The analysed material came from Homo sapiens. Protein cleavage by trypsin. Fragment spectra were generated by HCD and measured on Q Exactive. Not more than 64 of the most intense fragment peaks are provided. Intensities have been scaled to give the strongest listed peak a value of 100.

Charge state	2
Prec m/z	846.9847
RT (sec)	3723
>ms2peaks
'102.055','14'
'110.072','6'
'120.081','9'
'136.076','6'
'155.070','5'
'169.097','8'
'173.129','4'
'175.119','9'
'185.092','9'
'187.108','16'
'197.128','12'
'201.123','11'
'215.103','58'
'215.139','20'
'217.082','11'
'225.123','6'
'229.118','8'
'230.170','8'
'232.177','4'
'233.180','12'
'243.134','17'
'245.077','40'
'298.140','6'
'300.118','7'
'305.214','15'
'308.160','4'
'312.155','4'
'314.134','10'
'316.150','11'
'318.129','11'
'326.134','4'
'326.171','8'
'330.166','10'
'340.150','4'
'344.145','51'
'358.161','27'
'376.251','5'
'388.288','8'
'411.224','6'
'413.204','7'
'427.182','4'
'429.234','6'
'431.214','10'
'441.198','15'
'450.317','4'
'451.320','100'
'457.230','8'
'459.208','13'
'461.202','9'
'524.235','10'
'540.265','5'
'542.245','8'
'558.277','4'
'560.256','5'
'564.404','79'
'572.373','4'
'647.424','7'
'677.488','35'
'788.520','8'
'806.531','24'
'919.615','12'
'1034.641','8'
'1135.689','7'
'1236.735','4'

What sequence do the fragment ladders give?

The precursor has m/z 846.9847 and charge 2+, which gives a neutral mass of 1691.955 Da.

y series read C-terminus first; origin at water plus a proton (19.018):
y1 451.320: +432.302 = K(+304.21)
y2 564.404: +113.084 = L/I
y3 677.488: +113.084 = L/I
y4 806.531: +129.043 = E
y5 919.615: +113.084 = L/I
y6 1034.641: +115.026 = D
y7 1135.689: +101.048 = T
y8 1236.735: +101.046 = T
Gap between the last y ion and the whole peptide (MH+): 456.23 = a stretch of undetermined residues

b series from the N-terminal end, starting value H+ (1.007):
b2 215.103: +214.096 = a gap that fits D + V (order open)
b3 344.145: +129.042 = E
b4 457.230: +113.085 = L/I
b5 558.277: +101.047 = T

Partial sequence: <gap 214.096>ELTTDLELLK(+304.21). L is written for L/I.

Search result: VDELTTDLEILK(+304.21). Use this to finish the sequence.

Gap 214.096 -> VD (214.095)
Peptide mass: 1691.952 Da (calculated).

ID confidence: 99%
Peaks accounted for:
y1 +K(+304.21) 451.320
y2 +L 564.404
y3 +I 677.488
y4 +E 806.531
y5 +L 919.615
y6 +D 1034.641
y7 +T 1135.689
y8 +T 1236.735
b2 +VD 215.103
b3 +E 344.145
b4 +L 457.230
b5 +T 558.277
y4-18 788.520
b3-18 326.134
b5-18 540.265
a2 187.108
a3 316.150
a4 429.234
int LT-18 197.128
int DL-28 201.123
int LT 215.139
int TD 217.082
int EL-18 225.123
int DL 229.118
int EL 243.134
int DE 245.077
int TTD-18 300.118
int TDL-18 312.155
int TTD 318.129
int TDL 330.166
int DEL-18 340.150
int DEL 358.161
int LTTD 431.214
int DELT 459.208
E immonium 102.055
cleaved tag 305.214